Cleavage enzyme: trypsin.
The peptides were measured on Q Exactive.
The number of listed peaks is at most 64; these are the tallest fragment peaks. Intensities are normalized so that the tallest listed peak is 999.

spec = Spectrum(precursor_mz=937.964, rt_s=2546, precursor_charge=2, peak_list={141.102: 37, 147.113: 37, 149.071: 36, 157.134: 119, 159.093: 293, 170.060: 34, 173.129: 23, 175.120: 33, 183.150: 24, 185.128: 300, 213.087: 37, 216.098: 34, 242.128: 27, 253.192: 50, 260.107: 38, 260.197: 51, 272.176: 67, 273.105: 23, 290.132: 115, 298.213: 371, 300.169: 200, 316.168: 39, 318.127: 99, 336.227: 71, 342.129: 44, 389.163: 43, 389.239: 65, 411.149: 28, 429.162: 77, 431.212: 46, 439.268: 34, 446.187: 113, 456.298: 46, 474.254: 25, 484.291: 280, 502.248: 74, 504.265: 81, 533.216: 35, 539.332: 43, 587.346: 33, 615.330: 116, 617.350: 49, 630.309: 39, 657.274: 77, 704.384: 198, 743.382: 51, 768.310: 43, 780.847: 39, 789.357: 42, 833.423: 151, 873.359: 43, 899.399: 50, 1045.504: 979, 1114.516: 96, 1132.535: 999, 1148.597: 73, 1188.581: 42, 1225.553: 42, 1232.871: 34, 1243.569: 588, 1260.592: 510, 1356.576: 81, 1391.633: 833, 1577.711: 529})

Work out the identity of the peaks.
* 147.113 = y1
* 260.197 = y2
* 389.239 = y3
* 504.265 = y4
* 617.350 = y5
* 704.384 = y6
* 833.423 = y7
* 1045.504 = y9
* 1132.535 = y10
* 1260.592 = y11
* 1391.633 = y12
* 1577.711 = y13
* 789.357 = y13^2
* 185.128 = b2
* 298.213 = b3
* 484.291 = b4
* 615.330 = b5
* 1114.516 = y10-H2O
* 1243.569 = y11-NH3
* 780.847 = y13-NH3^2
* 157.134 = a2
* 456.298 = a4
* 213.087 = int. PD
* 216.098 = int. QS
* 260.107 = int. MQ
* 272.176 = int. IW-CO
* 290.132 = int. WM-CO
* 300.169 = int. IW
* 318.127 = int. WM
* 342.129 = int. PDE
* 429.162 = int. SPDE
* 431.212 = int. IWM
* 446.187 = int. WMQ
* 533.216 = int. WMQS
* 657.274 = int. PDESLD
* 159.093 = Imm-W

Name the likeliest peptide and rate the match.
{"ALIWMQSPDESLDELK": "99%"}

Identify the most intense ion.
The peak at m/z 1132.535 belongs to y10, i.e. the last 10 residues (SPDESLDELK), charge 1+.

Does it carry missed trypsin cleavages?
Zero missed sites.